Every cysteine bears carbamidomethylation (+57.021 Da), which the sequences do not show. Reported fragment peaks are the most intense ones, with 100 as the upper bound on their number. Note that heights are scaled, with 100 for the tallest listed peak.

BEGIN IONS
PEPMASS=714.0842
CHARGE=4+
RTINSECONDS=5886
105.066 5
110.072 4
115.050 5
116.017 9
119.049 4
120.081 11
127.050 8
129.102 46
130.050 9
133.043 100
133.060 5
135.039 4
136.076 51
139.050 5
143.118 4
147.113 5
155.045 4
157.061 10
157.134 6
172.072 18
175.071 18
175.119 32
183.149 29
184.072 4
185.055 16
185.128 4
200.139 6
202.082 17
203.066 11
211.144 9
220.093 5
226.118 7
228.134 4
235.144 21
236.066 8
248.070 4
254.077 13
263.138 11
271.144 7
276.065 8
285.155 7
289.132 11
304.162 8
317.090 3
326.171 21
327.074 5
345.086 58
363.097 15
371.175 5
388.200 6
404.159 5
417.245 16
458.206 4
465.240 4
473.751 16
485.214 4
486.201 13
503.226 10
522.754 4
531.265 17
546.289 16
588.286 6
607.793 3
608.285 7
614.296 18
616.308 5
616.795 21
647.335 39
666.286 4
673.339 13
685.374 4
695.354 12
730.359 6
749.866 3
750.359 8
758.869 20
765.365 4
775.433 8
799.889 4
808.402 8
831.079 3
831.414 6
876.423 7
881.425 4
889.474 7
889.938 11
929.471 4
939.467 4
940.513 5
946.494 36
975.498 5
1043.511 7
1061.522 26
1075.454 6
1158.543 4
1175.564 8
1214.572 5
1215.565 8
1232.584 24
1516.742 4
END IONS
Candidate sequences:
- DSCPLDCKVYVGNLGNN[Deamidated]GNKTELER	0.99
Formula: C117H189N35O44S2 | Theoretical neutral mass: 2852.3069 Da | Share of listed intensity explained: 77% | Backbone bonds with an ion: 19 of 24 | Species: Homo sapiens | Measured neutral mass: 2852.308 Da | Order taken from the database: D1-S2, P4-K8
Peak identities: 175.119 y1, 304.162 y2, 417.245 y3, 546.289 y4, 647.335 y5, 775.433 y6, 889.474 y7, 946.494 y8, 473.751 y8 2+, 1061.522 y9, 531.265 y9 2+, 1175.564 y10, 588.286 y10 2+, 1232.584 y11, 616.795 y11 2+, 673.339 y12 2+, 730.359 y13 2+, 1516.742 y14, 758.869 y14 2+, 808.402 y15 2+, 889.938 y16 2+, 939.467 y17 2+, 831.079 y22 3+, 203.066 b2, 363.097 b3, 1075.454 b9, 929.471 y8-NH3, 465.240 y8-NH3 2+, 1043.511 y9-H2O, 522.754 y9-NH3 2+, 1158.543 y10-NH3, 1214.572 y11-H2O, 1215.565 y11-NH3, 607.793 y11-H2O 2+, 608.285 y11-NH3 2+, 749.866 y14-H2O 2+, 750.359 y14-NH3 2+, 799.889 y15-NH3 2+, 881.425 y16-NH3 2+, 185.055 b2-H2O, 345.086 b3-H2O, 175.071 a2, 172.072 internal GN, 183.149 internal PL-CO, 200.139 internal NL-CO, 211.144 internal PL, 228.134 internal NL, 235.144 internal VY-CO, 248.070 internal SC, 263.138 internal VY, 276.065 internal DC, 285.155 internal GNL, 289.132 internal CK, 326.171 internal PLD, 371.175 internal CPL, 388.200 internal CKV, 404.159 internal DCK, 458.206 internal SCPL, 486.201 internal CPLD, 503.226 internal DCKV, 614.296 internal PLDCK, 133.043 Imm-C(cam), 136.076 Imm-Y, 831.414 y22 3+ isotope

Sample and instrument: Sample: Homo sapiens. Experimental condition: material: peripheral blood mononuclear cells; treatment: inflammatory stimulation; extract: nuclear proteins; method: Q Exactive LC-MS/MS. For digestion, trypsin was used. Fragmentation technique: HCD.